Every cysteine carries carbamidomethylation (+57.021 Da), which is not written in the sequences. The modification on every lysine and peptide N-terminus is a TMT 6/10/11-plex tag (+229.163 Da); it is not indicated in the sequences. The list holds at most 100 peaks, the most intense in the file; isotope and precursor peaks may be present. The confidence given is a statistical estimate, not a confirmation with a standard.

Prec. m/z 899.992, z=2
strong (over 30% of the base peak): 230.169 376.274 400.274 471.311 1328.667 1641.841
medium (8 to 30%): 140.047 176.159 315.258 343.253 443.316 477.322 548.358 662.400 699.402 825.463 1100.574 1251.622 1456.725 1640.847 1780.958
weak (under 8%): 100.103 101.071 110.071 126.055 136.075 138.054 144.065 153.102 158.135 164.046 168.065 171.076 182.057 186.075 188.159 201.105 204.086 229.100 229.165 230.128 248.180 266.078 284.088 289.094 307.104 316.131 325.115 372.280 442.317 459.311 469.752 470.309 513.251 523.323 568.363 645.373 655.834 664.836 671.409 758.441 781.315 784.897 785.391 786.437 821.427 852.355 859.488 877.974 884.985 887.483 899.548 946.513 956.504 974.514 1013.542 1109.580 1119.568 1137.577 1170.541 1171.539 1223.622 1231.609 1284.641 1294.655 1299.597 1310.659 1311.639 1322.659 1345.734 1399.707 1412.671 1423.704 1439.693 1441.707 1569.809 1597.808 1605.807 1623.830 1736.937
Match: IGAPMSTSYNATK 0.99
Explained intensity: 71%
Order not shown by the fragments: none
Ions assigned: 376.274 y1, 477.322 y2, 548.358 y3, 662.400 y4, 825.463 y5, 1013.542 y7, 1100.574 y8, 1231.609 y9, 1328.667 y10, 664.836 y10 2+, 1399.707 y11, 1456.725 y12, 343.253 b1, 400.274 b2, 471.311 b3, 568.363 b4, 699.402 b5, 786.437 b6, 887.483 b7, 974.514 b8, 1137.577 b9, 1251.622 b10, 1322.659 b11, 1423.704 b12, 459.311 y2-H2O, 645.373 y4-NH3, 1310.659 y10-H2O, 1311.639 y10-NH3, 655.834 y10-H2O 2+, 1439.693 y12-NH3, 956.504 b8-H2O, 1119.568 b9-H2O, 315.258 a1, 372.280 a2, 443.316 a3, 671.409 a5, 758.441 a6, 859.488 a7, 946.513 a8, 1109.580 a9, 1223.622 a10, 1294.655 a11, 201.105 PM-CO internal, 229.100 PM internal, 316.131 PMS internal, 136.075 imm. Y, 230.169 whole tag

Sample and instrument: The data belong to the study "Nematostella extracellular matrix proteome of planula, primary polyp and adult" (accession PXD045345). The sample derives from Nematostella vectensis. Sample conditions: material: decellularized mesoglea (extracellular matrix). Proteins were cut into peptides with trypsin. Instrument = Q Exactive.